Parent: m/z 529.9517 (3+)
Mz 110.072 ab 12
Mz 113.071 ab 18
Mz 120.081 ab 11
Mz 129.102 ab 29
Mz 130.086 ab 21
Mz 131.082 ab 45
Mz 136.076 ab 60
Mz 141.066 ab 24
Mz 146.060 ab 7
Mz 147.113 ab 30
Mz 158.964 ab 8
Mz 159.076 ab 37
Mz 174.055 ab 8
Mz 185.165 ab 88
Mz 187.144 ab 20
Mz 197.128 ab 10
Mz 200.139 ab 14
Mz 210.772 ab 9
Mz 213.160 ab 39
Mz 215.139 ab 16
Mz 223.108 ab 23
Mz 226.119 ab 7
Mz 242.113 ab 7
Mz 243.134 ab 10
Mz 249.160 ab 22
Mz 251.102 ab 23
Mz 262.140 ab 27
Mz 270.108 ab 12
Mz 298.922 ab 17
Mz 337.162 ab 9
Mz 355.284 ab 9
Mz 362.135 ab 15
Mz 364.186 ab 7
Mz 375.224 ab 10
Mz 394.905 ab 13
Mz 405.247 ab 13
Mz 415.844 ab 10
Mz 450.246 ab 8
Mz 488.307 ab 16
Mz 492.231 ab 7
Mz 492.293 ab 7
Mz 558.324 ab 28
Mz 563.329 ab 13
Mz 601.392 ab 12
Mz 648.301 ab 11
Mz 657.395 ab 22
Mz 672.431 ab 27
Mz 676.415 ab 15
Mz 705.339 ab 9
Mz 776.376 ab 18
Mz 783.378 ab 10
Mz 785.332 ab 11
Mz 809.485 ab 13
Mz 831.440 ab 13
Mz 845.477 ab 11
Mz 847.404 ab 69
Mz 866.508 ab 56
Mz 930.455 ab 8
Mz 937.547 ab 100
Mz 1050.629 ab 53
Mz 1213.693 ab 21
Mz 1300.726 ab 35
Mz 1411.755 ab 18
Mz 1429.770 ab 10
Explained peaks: {"110.07": "immonium H", "129.10": "y1-H2O", "130.09": "y1-NH3", "131.08": "a2", "136.08": "immonium Y", "141.07": "b2-H2O", "147.11": "y1", "159.08": "b2", "223.11": "SY-CO internal", "251.10": "SY internal", "262.14": "y2", "270.11": "b3-H2O", "337.16": "AGHA internal", "364.19": "SYL internal", "375.22": "y3", "405.25": "y7++", "488.31": "y4", "601.39": "y5", "672.43": "y6", "809.49": "y7", "866.51": "y8", "937.55": "y9", "1050.63": "y10", "1213.69": "y11", "1300.73": "y12", "1411.76": "y13-H2O", "1429.77": "y13"}
Shortlist:
#1 GTESYLAGHAILLDK - very strong, 99%
Formula: C71H114N18O23; Calculated monoisotopic mass: 1586.8304 Da; Matched intensity: 55%; Cleavages seen: 13 of 14; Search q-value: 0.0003; Protein match: Putative FeS cluster assembly protein sufD (sufD, A0A060HQN8); Residues: 343-357; Organism: Nitrososphaera viennensis

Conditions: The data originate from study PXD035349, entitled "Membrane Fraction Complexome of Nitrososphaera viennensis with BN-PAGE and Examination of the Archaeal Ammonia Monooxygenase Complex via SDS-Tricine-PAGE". The origin of the sample is Nitrososphaera viennensis EN76. Experimental condition: strain: EN76; material: membrane fraction; medium: freshwater medium with ammonium chloride and pyruvate; setting: continuous bioreactor culture; extract: n-dodecyl-beta-D-maltoside solubilised membrane proteins, gel bands. The sample was digested using trypsin. Spectrometer: Q Exactive HF. Processing: isotope clusters collapsed and converted to charge 1; other peaks left as measured.